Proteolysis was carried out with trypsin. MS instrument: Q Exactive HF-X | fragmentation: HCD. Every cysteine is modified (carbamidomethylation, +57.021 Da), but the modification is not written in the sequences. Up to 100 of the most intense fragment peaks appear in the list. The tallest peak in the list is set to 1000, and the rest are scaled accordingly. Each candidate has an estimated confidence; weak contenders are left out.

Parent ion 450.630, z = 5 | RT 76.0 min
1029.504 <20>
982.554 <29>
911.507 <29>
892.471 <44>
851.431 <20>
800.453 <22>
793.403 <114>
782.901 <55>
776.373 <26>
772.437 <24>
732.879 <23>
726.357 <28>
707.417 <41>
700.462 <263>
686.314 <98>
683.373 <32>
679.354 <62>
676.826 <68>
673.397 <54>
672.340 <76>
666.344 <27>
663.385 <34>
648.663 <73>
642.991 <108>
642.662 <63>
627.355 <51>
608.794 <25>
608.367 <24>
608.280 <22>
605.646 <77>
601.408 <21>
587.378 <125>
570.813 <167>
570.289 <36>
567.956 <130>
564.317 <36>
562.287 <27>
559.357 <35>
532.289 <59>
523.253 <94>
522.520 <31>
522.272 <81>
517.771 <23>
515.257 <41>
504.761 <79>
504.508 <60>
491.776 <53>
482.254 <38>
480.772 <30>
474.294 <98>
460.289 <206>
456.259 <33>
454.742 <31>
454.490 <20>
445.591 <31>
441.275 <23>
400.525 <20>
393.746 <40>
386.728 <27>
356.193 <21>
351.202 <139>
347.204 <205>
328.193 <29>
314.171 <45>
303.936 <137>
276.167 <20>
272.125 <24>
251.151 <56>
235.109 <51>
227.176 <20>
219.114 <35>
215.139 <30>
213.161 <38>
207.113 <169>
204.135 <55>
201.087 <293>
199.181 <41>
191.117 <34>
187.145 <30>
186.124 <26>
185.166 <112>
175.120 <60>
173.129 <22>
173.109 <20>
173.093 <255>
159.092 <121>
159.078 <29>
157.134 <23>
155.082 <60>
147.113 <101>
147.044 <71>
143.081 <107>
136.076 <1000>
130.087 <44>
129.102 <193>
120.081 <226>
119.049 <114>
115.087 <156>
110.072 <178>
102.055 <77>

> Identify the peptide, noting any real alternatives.
1. YAAELHLVHWNTKYGDFGK [0.99]

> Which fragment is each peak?
imm. E 102.055 | imm. H 110.072 | imm. F 120.081 | y1-H2O 129.102 | y1-NH3 130.087 | imm. Y 136.076 | y1 147.113 | imm. W 159.092 | y2-H2O 186.124 | y2 204.135 | a2 207.113 | b2 235.109 | AAE internal 272.125 | AEL internal 314.171 | y3 351.202 | y9²⁺ 515.257 | b9²⁺ 517.771 | y13³⁺ 522.272 | y5 523.253 | y14³⁺ 567.956 | y15³⁺ 605.646 | y16³⁺ 648.663 | y17³⁺ 672.340 | y11²⁺ 676.826 | y6 686.314 | y12²⁺ 726.357 | y13²⁺ 782.901 | y14²⁺ 851.431 | y9 1029.504

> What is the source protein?
Carbonic anhydrase 2 (Ca2, P00920), residues 114 to 132.

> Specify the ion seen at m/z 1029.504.
The ion at m/z 1029.504 is y9, corresponding to the last 9 residues (NTKYGDFGK), charge 1+.

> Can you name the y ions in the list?
y1, y2, y3, y5, y6, y9, y11, y12, y13, y14, y15, y16 and y17.

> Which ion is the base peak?
m/z 136.076, ion imm. Y, the immonium ion of tyrosine.